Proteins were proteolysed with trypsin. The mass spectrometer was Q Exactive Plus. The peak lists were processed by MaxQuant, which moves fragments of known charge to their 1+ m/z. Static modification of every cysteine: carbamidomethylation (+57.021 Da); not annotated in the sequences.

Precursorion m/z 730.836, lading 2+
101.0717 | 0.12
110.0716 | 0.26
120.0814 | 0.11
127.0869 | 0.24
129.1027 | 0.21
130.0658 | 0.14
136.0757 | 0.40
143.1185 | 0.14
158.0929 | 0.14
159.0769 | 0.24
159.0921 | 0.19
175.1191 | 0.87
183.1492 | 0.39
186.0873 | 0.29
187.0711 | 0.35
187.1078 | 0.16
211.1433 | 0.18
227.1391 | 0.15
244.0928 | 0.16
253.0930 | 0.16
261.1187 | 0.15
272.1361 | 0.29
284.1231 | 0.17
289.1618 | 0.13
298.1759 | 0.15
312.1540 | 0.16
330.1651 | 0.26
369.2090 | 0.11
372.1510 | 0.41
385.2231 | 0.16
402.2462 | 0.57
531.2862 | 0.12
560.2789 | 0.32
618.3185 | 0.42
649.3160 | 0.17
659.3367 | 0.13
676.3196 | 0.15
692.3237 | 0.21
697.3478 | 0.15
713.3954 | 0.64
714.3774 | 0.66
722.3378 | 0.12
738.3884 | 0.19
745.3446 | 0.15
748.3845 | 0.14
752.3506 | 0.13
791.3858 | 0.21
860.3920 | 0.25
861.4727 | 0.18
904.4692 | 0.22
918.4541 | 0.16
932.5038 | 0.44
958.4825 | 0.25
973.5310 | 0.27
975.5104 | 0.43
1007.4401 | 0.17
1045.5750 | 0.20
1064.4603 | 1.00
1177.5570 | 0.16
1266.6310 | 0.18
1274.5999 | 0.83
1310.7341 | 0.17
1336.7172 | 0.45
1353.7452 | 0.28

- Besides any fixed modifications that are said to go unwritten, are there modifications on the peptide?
  No modifications to list.

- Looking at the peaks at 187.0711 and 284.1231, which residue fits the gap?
  Difference 97.0520, in line with proline (P) (residue mass 97.0528).

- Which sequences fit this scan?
  * GEPLGFDTDEQPR, probability 0.99

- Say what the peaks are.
  1064.4603 [y9]; 175.1191 [y1]; 1274.5999 [y11]; 187.0711 [b2]; 159.0769 [a2]; 1007.4401 [y8]; 284.1231 [b3]; 1177.5570 [y10]; 745.3446 [y6]; 158.0929 [y1-NH3]; 101.0717 [imm Q]; 120.0814 [imm F]